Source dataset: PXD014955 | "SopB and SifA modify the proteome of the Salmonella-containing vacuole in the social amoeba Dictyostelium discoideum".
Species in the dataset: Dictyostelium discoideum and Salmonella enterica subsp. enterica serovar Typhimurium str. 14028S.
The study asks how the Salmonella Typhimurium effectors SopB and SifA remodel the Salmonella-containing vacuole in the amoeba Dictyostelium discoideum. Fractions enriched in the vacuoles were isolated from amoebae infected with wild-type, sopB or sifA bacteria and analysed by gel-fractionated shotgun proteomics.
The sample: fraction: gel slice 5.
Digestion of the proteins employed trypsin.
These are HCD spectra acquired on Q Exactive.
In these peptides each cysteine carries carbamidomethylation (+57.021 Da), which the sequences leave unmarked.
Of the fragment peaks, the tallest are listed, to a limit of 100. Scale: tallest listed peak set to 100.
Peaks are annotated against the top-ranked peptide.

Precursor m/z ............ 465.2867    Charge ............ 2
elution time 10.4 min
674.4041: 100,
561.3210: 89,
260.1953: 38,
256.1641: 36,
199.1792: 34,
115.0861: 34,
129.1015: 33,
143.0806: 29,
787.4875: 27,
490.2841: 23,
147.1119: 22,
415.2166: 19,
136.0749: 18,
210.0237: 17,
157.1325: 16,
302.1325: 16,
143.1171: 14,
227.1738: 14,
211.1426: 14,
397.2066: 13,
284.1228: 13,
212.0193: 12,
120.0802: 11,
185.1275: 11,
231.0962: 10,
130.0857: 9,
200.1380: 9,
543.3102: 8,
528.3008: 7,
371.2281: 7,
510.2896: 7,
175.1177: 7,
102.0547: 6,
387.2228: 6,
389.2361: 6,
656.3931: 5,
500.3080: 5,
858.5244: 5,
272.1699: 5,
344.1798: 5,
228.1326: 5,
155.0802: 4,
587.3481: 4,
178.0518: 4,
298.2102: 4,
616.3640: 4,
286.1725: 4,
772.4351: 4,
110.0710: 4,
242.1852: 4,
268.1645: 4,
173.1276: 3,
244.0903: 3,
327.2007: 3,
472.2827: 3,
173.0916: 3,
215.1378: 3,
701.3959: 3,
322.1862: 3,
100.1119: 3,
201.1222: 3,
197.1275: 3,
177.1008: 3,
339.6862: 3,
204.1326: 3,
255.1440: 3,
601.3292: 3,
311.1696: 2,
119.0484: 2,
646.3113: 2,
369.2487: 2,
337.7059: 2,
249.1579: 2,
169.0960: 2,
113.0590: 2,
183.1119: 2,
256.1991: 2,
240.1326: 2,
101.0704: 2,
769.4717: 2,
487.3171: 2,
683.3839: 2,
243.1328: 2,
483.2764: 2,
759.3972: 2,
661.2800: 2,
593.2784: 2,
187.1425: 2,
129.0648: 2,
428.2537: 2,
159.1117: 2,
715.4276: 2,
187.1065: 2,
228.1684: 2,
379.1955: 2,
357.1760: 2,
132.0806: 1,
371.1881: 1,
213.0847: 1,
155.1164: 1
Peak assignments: [(147.11, "y1"), (260.20, "y2"), (389.24, "y3"), (490.28, "y4"), (561.32, "y5"), (674.40, "y6"), (337.71, "y6++"), (787.49, "y7"), (858.52, "y8"), (143.08, "b2"), (256.16, "b3"), (369.25, "b4"), (129.10, "y1-H2O"), (130.09, "y1-NH3"), (242.19, "y2-H2O"), (371.23, "y3-H2O"), (543.31, "y5-H2O"), (656.39, "y6-H2O"), (769.47, "y7-H2O"), (115.09, "a2"), (228.17, "a3"), (155.08, "AT-H2O internal"), (157.13, "AI-CO internal"), (173.09, "AT internal"), (185.13, "AI internal"), (199.18, "IL-CO internal"), (213.08, "TE-H2O internal"), (215.14, "EI-CO internal"), (227.17, "IL internal"), (231.10, "TE internal"), (243.13, "EI internal"), (268.16, "LAT-H2O internal"), (284.12, "ATE-H2O internal"), (286.17, "LAT internal"), (298.21, "AIL internal"), (302.13, "ATE internal"), (344.18, "TEI internal"), (415.22, "LATE internal"), (102.05, "E immonium")]
Best candidate: AAILATEIK - very strong, 99%
Mods: none
Elemental formula: C42H76N10O13
Intensity explained: 71%
Bond coverage: 8 of 8
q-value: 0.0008
Precursor neutral mass: 928.559 Da